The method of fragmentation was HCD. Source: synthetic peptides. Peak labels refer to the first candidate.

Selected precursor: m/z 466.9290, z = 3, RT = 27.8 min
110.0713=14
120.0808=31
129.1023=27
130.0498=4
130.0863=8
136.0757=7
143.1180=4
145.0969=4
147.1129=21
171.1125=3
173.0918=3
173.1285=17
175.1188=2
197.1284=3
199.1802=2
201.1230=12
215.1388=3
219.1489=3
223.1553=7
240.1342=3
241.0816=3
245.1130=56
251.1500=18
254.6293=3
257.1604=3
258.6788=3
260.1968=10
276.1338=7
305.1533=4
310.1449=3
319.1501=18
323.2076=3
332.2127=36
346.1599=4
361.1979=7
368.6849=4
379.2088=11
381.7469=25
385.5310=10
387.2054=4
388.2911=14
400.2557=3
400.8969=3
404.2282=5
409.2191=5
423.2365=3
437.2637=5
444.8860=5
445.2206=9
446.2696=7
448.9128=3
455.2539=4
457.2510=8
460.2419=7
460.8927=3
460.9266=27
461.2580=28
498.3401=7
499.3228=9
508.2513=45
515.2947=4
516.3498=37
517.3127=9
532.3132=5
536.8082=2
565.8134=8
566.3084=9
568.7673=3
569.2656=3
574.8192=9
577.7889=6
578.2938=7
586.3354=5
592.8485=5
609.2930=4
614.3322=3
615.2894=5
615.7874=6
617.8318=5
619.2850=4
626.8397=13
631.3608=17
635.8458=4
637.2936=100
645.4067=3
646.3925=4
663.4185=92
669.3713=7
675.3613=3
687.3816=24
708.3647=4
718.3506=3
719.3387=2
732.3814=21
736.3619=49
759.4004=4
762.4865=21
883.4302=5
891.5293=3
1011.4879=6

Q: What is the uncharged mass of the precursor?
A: Multiplying (m/z − 1.00728) by 3 gives a neutral mass of 1397.765 Da.

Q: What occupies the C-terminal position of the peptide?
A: K (lysine).

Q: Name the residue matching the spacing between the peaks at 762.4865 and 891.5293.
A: Subtraction gives 129.0428, which matches the residue mass of glutamate (E) (129.0426).

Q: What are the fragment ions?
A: 147.11 y1; 260.20 y2; 388.29 y3; 516.35 y4; 258.68 y4++; 663.42 y5; 332.21 y5++; 762.49 y6; 381.75 y6++; 891.53 y7; 446.27 y7++; 574.82 y9++; 631.36 y10++; 251.15 b2; 379.21 b3; 508.25 b4; 254.63 b4++; 637.29 b5; 319.15 b5++; 736.36 b6; 368.68 b6++; 883.43 b7; 1011.49 b8; 626.84 b10++; 129.10 y1-H2O; 130.09 y1-NH3; 498.34 y4-H2O; 499.32 y4-NH3; 646.39 y5-NH3; 437.26 y7-H2O++; 565.81 y9-H2O++; 566.31 y9-NH3++; 361.20 b3-H2O; 619.29 b5-H2O; 310.14 b5-H2O++; 718.35 b6-H2O; 719.34 b6-NH3; 617.83 b10-H2O++; 223.16 a2; 708.36 a6; 460.93 prec-H2O+++; 461.26 prec-NH3+++; 257.16 QK internal; 276.13 FQ internal; 404.23 FQK internal; 517.31 FQKI internal; 110.07 imm H; 120.08 imm F

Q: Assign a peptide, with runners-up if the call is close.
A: HLQEEVFQKIK
Chance of being right: 99%

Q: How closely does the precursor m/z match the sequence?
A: By calculation the m/z is 466.9295, which means an error of -1.1 ppm.